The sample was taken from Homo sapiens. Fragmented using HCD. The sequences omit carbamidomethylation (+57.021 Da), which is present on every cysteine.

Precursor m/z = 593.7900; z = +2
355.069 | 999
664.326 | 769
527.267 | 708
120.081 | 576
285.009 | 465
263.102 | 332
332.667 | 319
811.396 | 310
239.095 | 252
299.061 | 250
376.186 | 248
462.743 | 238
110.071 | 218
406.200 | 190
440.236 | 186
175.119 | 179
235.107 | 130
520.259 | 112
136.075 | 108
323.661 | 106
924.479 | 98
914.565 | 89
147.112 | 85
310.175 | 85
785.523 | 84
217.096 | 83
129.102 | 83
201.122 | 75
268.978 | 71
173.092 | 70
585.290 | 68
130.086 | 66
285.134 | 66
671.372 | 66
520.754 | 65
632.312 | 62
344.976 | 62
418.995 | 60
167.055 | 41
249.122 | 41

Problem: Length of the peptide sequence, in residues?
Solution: It contains 10 residues.

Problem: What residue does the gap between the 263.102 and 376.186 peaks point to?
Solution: Spacing 113.084 -> leucine or isoleucine (L/I), residue mass 113.084.

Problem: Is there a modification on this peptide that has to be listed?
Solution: No.

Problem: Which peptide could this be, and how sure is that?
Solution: FDLFHSGHAR
How sure: very high
Other possibilities: -

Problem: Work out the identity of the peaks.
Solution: 110.071 = imm(H) | 120.081 = imm(F) | 175.119 = y1+ | 235.107 = a2+ | 263.102 = b2+ | 285.134 = internal-FH | 323.661 = y6-H2O++ | 332.667 = y6++ | 376.186 = b3+ | 406.200 = y7++ | 440.236 = y4+ | 462.743 = y8++ | 520.259 = y9++ | 527.267 = y5+ | 664.326 = y6+ | 811.396 = y7+ | 924.479 = y8+

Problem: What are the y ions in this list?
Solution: y1, y4, y5, y6, y7, y8 and y9.